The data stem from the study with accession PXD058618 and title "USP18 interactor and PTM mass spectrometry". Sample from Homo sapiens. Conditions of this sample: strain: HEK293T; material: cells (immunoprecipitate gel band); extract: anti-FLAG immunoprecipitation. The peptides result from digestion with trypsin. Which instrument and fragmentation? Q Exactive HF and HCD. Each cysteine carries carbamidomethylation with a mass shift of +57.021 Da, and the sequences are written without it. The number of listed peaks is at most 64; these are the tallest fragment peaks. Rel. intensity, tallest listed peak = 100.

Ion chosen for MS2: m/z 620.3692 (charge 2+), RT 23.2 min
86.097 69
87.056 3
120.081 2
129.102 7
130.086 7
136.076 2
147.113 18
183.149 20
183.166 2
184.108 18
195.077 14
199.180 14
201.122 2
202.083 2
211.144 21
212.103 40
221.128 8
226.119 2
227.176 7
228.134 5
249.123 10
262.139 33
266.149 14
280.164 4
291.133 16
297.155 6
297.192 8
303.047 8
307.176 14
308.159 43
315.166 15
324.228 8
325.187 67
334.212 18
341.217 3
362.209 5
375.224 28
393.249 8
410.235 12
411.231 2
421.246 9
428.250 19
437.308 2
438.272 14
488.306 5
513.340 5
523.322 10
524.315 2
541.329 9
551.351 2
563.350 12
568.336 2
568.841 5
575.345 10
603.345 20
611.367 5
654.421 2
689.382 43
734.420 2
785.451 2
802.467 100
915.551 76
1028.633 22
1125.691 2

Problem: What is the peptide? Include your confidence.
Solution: NPLIINSIIDK, firm, 99%

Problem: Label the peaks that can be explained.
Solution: 86.097 (immonium L/I), 87.056 (a1), 129.102 (y1-H2O), 130.086 (y1-NH3), 147.113 (y1), 183.149 (PL-CO internal), 184.108 (a2), 195.077 (b2-NH3), 199.180 (LI-CO internal), 201.122 (SI internal), 202.083 (NS internal), 211.144 (PL internal), 212.103 (b2), 227.176 (LI internal), 228.134 (IN internal), 262.139 (y2), 297.155 (INS-H2O internal), 297.192 (a3), 307.176 (b3-H2O), 308.159 (b3-NH3), 315.166 (INS internal), 324.228 (PLI internal), 325.187 (b3), 341.217 (IIN internal), 375.224 (y3), 421.246 (b4-NH3), 428.250 (IINS internal), 438.272 (b4), 488.306 (y4), 551.351 (b5), 563.350 (y10++), 575.345 (y5), 611.367 (p-H2O++), 689.382 (y6), 734.420 (b7-H2O), 802.467 (y7), 915.551 (y8), 1028.633 (y9), 1125.691 (y10)

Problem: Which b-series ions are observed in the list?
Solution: b2, b3, b4 and b5.

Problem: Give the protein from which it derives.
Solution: Dimethyladenosine transferase (DIMT1, Q9UNQ2), residues 41 to 51.